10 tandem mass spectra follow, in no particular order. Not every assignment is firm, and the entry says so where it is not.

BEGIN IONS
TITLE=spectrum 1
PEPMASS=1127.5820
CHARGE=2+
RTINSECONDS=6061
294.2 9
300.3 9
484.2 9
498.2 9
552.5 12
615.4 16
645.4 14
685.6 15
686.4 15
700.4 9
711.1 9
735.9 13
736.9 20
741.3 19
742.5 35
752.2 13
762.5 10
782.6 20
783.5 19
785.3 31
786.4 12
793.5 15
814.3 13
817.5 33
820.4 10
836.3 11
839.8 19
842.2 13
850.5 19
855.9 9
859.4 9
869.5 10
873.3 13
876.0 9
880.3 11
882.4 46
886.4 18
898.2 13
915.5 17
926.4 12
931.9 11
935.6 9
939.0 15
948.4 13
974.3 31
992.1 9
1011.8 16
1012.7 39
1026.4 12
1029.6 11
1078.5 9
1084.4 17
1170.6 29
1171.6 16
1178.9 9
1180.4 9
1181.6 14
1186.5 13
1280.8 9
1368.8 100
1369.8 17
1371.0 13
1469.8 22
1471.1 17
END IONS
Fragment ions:
- y9, 974.3
- y11, 1170.6
- y13, 1368.8
- y14, 1469.8
- y20 2+, 1011.8
- b6, 615.4
- b7, 686.4
- b8, 785.3
- b9, 886.4
- b11, 1084.4
- b12, 1181.6
- b13, 1280.8
- y8-H2O, 859.4
- b5-H2O, 484.2
- b8 iso1, 786.4
- y11 iso1, 1171.6
- y13 iso1, 1369.8
Sequences that fit:
- MTPDGLAVTPTPVPVVGSQMTR [90%]
Mods: none
Share of listed intensity explained: 35%
Species: Homo sapiens
Order not shown by the fragments: M1-T2, P3-L6, P10-T11, P14-R22

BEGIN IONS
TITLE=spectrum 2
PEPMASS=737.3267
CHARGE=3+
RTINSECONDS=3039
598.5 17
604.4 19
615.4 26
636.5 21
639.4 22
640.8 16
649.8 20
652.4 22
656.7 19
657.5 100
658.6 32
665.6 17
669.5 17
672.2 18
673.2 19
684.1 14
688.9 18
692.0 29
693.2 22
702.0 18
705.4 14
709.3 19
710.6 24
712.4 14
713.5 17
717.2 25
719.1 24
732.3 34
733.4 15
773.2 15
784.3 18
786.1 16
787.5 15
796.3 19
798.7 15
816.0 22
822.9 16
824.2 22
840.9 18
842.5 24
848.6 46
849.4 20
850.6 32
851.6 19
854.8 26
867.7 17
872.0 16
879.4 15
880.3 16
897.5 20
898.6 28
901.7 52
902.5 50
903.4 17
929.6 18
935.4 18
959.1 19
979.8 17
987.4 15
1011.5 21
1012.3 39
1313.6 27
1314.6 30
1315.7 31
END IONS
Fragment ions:
- y6, 672.2
- y12, 1313.6
- y12 2+, 657.5
- y15 2+, 850.6
- y16 2+, 901.7
- y18 2+, 1011.5
- b7, 784.3
- b8, 897.5
- b13 2+, 713.5
- b8-H2O, 879.4
- b8-NH3, 880.3
Sequences that fit:
- TSGYTC(cam)NIPTESNLDSGEHK [75%]
- another sequence or form [25%]

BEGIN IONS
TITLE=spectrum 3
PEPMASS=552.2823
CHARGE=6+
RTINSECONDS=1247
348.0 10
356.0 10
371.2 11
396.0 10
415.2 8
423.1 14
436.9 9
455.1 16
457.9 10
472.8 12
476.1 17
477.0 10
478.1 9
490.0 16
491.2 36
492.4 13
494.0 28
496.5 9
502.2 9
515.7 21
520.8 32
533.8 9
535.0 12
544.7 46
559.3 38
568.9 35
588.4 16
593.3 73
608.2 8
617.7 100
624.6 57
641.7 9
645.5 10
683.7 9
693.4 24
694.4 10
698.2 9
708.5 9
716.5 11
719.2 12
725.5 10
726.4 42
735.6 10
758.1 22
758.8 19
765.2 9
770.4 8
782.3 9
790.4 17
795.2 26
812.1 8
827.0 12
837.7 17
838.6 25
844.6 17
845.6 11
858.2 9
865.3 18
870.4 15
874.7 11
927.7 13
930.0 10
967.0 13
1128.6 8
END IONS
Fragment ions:
- y9 2+, 544.7
- y10 2+, 593.3
- b5, 491.2
- b6, 588.4
- b7, 716.5
- b8, 844.6
- b8 2+, 423.1
- y12 2+ or y19 3+, 725.5
- b5 iso1, 492.4
- b8 iso1, 845.6
Sequences that fit:
- KPPPAPQQPPPPPAPHPQQHPQQHPQNQAH [60%]
- another sequence or form [40%]

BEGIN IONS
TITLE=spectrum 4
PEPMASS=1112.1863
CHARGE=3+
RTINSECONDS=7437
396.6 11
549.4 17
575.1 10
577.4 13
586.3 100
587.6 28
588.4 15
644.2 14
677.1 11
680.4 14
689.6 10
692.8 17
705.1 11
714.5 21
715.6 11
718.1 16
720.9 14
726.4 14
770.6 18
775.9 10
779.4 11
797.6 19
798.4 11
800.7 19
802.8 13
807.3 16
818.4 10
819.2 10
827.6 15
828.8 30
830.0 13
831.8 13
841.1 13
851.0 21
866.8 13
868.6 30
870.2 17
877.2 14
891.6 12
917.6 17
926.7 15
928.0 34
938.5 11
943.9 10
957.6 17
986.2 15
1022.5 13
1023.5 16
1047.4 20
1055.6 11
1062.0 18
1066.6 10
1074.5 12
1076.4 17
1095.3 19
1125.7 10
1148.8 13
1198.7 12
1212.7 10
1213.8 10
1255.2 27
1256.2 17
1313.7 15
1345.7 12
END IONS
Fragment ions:
- y5, 586.3
- y6, 714.5
- y7, 827.6
- y10, 1125.7
- y11, 1212.7
- y12, 1313.7
- b7, 677.1
- b10, 1022.5
- b22 2+, 1062.0
- y8 or y18 2+, 926.7
- y6 iso1, 715.6
Sequences that fit:
- QDDSGSSSEESDSDGEAPAAVTSAQVIKPPLIF [90%]
Mods: none
Share of listed intensity explained: 22%
Species: Homo sapiens
Order not shown by the fragments: Q1-S7, S8-E10, S11-V21, A24-V26, P29-F33

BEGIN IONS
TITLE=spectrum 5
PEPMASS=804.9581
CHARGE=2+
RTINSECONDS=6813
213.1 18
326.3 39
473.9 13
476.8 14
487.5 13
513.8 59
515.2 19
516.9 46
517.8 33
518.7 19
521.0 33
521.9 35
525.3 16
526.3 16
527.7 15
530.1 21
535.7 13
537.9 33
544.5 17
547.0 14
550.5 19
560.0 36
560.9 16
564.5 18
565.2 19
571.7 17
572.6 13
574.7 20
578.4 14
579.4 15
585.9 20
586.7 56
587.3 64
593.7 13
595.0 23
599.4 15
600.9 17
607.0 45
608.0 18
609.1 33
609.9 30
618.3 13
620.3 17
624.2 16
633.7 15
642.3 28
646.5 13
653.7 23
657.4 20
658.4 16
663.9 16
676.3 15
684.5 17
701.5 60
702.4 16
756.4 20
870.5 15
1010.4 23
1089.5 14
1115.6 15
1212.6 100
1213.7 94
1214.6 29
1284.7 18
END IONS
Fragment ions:
- y5, 701.5
- y9, 1115.6
- y10, 1212.6
- y10 2+, 607.0
- y11 2+, 642.3
- b2, 213.1
- b3, 326.3
- a6, 579.4
- y5 iso1, 702.4
- y10 iso1, 1213.7
Sequences that fit:
- LVIAPLSTIPNWER [65%]
- another sequence or form [35%]

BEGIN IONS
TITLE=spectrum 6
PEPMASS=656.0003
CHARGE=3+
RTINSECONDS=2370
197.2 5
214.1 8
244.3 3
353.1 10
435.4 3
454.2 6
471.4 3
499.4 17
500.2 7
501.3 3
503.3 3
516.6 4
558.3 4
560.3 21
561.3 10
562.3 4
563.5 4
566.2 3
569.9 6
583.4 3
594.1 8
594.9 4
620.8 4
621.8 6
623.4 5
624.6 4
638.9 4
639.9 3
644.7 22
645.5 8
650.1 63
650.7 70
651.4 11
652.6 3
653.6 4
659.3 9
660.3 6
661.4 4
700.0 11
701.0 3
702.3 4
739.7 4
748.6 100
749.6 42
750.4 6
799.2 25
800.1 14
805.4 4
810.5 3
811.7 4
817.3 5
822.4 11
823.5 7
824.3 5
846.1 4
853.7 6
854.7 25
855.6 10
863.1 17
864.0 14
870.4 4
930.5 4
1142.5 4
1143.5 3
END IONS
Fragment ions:
- y2, 244.3
- y6, 702.3
- y7, 817.3
- y8, 930.5
- y10 2+, 558.3
- y11 2+, 594.1
- y12 2+, 651.4
- y13 2+, 700.0
- y14 2+, 748.6
- y14 3+, 499.4
- y15 2+, 799.2
- y16 2+, 863.1
- b4, 471.4
- b3-NH3, 353.1
- a2, 214.1
- parent-H2O 3+, 650.1
Sequences that fit:
- QIQTPPDAGKLN(deam)SENQPK [80%]
- QIQTPPDAGKLNSEN(deam)QPK [15%]
The peaks do not settle the modification site.
Species: Homo sapiens

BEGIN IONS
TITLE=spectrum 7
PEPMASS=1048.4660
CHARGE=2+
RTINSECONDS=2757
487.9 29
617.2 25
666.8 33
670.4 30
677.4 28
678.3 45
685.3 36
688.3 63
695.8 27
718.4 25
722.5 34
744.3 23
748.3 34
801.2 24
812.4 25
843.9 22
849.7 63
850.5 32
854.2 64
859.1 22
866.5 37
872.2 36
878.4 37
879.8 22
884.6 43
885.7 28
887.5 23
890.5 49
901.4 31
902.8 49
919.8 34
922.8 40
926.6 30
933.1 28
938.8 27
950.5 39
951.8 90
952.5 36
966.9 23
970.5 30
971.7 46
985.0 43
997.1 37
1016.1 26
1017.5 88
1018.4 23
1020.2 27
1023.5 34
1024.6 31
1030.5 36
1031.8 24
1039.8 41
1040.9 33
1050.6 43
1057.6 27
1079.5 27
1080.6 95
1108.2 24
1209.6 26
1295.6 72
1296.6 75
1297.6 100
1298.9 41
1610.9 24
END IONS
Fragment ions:
- y6, 677.4
- y7, 748.3
- y9, 950.5
- y10, 1079.5
- y12, 1295.6
- b6, 617.2
- b7, 688.3
- b10, 1017.5
- b7-H2O, 670.4
- parent-H2O 2+, 1039.8
- b10 iso1, 1018.4
Sequences that fit:
- AEETGEALSEETTAGEQSTR [90%]
Mods: none
Share of listed intensity explained: 19%
Species: Homo sapiens
Order not shown by the fragments: A1-E6, S9-E10, G15-R20

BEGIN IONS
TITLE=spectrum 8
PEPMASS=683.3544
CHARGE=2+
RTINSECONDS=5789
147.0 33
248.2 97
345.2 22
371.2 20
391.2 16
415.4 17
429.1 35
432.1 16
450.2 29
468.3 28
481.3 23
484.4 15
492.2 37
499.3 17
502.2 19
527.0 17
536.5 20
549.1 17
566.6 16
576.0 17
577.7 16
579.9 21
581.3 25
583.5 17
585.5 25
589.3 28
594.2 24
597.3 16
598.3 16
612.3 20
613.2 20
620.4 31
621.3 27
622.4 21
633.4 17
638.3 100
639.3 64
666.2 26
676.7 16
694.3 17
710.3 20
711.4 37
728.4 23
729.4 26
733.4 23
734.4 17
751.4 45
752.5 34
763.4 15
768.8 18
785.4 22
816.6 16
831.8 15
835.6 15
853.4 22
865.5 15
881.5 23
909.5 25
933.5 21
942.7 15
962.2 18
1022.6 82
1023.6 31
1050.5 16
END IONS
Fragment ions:
- y1, 147.0
- y2, 248.2
- y4, 468.3
- y5, 581.3
- y6, 638.3
- y7, 751.4
- b5, 502.2
- b7, 728.4
- b8, 785.4
- y4-H2O, 450.2
- y7-H2O, 733.4
- b6-H2O, 597.3
- b6-NH3, 598.3
- b7-H2O, 710.3
- b7-NH3, 711.4
- b9-NH3, 881.5
Sequences that fit:
- VNNSSLIGLGYTQ [99%]
Mods: none
Share of listed intensity explained: 34%
Species: Homo sapiens
Order not shown by the fragments: V1-S5, G10-Y11

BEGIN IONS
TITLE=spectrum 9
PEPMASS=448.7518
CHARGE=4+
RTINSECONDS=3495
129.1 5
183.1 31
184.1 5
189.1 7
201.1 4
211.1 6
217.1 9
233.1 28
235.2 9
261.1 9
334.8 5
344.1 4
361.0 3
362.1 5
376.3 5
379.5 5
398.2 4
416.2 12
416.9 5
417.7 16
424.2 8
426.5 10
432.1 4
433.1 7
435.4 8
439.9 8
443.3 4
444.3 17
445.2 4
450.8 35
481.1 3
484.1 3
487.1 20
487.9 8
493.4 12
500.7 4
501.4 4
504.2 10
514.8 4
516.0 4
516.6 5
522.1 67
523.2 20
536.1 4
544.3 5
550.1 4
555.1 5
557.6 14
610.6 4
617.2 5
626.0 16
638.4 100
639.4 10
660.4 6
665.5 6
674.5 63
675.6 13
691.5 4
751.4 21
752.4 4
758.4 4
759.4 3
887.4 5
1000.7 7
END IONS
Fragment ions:
- y4, 416.2
- y5, 544.3
- y7, 758.4
- y9, 1000.7
- y10 2+, 557.6
- y11 2+, 626.0
- y11 3+, 417.7
- y12 2+, 674.5
- y14 3+, 522.1
- y1-H2O, 129.1
- y4-H2O, 398.2
- a2, 201.1
Sequences that fit:
- EVSEPHILETLKPATK [99%]
Mods: none
Share of listed intensity explained: 29%
Species: Homo sapiens
Order not shown by the fragments: E1-V2, S3-E4, L8-E9, T10-L11, P13-K16

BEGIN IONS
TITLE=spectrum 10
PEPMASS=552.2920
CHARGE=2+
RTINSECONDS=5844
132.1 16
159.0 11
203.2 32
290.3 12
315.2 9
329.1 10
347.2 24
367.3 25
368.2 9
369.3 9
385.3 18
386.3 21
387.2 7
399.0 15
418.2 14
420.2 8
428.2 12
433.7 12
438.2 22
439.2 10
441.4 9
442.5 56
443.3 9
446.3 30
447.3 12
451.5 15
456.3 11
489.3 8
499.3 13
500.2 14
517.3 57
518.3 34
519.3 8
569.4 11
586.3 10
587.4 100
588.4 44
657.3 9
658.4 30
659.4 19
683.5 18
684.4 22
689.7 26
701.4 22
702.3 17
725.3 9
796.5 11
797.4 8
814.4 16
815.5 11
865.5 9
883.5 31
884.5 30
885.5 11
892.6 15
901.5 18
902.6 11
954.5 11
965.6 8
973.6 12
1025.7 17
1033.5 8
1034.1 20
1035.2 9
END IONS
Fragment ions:
- y1, 132.1
- y2, 203.2
- y3, 290.3
- y6, 587.4
- y7, 658.4
- b3, 347.2
- b4, 446.3
- b5, 517.3
- b7, 701.4
- b8, 814.4
- b9, 901.5
- y4-H2O, 385.3
- y6-H2O, 569.4
- b3-H2O, 329.1
- b4-H2O, 428.2
- b5-H2O, 499.3
- b5-NH3, 500.2
- b7-H2O, 683.5
- b7-NH3, 684.4
- b8-H2O, 796.5
- b9-H2O, 883.5
- b10-H2O, 954.5
- a4, 418.2
- a5, 489.3
- a6, 586.3
- b4 iso1, 447.3
- y6 iso1, 588.4
- b9 iso1, 902.6
Sequences that fit:
- MSQVAPSLSAL [99%]
Mods: none
Share of listed intensity explained: 54%
Species: Homo sapiens
Order not shown by the fragments: M1-Q3, P6-S7

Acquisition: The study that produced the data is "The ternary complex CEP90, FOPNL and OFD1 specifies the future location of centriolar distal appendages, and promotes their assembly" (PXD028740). Material from Homo sapiens was analysed. Conditions of this sample: strain: HEK293 Flp-In T-REx; material: centrosome-nucleus complexes; extract: streptavidin pull-down (BioID). Proteins were subjected to digestion with trypsin. Acquisition: CID on Orbitrap Fusion. Expect fragment mass errors of up to 0.5 m/z.